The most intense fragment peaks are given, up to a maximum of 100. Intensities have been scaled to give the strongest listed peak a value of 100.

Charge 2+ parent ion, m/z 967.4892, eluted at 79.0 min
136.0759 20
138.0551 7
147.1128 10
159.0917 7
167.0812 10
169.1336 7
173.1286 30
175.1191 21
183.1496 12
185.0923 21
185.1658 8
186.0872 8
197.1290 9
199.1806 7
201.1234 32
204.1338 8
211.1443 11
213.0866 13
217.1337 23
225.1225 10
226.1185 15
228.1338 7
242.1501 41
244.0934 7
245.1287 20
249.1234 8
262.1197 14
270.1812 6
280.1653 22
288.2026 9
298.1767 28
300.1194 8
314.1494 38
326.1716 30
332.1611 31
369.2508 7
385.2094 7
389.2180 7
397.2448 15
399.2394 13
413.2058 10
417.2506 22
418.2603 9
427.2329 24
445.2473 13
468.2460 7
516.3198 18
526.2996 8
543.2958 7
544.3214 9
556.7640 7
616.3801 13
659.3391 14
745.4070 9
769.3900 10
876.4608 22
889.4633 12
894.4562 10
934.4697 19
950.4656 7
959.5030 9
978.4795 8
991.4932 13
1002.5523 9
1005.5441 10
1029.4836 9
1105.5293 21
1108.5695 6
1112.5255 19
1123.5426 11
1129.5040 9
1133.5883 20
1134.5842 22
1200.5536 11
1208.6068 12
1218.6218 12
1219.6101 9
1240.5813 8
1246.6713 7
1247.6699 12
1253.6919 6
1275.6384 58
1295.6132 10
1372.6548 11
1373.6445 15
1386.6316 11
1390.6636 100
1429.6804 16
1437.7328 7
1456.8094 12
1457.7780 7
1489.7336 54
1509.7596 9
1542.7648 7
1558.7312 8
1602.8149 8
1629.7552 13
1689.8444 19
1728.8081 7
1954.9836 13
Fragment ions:
175.12: y1
288.20: y2
616.38: y5
876.46: y7
991.49: y8
1105.53: y9
1218.62: y10
1275.64: y11
1390.66: y12
1489.73: y13
1602.81: y14
1689.84: y15
245.13: b2
332.16: b3
445.25: b4
544.32: b5
659.34: b6
1372.65: y12-H2O
1373.64: y12-NH3
314.15: b3-H2O
427.23: b4-H2O
526.30: b5-H2O
1629.76: b15-NH3
217.13: a2
417.25: a4
516.32: a5
280.17: int PSI-H2O
298.18: int PSI
385.21: int IVN[+0.9840]G
397.24: int PSIV
Interpretation: FPSIVN[+0.9840]GLNDMENTILR (prob. 99%)
Elemental formula: C84H136N22O28S; Calculated mass: 1932.9615 Da; Precursor error: +1.2 ppm; Bond coverage: 12 of 16; Stretches of unproven order: F1-P2, M11-E12, N13-I15

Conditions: The sample analysed here came from Maribacter sp. MAR_2009_72. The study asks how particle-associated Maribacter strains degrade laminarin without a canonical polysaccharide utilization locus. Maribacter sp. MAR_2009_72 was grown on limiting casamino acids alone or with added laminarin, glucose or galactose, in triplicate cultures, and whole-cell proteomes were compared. The sample: strain: MAR_2009_72 (DSM 29384); material: cells; medium: HaHa_100V with 0.3 g/L casamino acids; treatment: galactose; dose: 2 g/L; time: harvest at OD600 0.25. Cleavage enzyme: trypsin. Fragmentation: HCD; instrument: Q Exactive HF.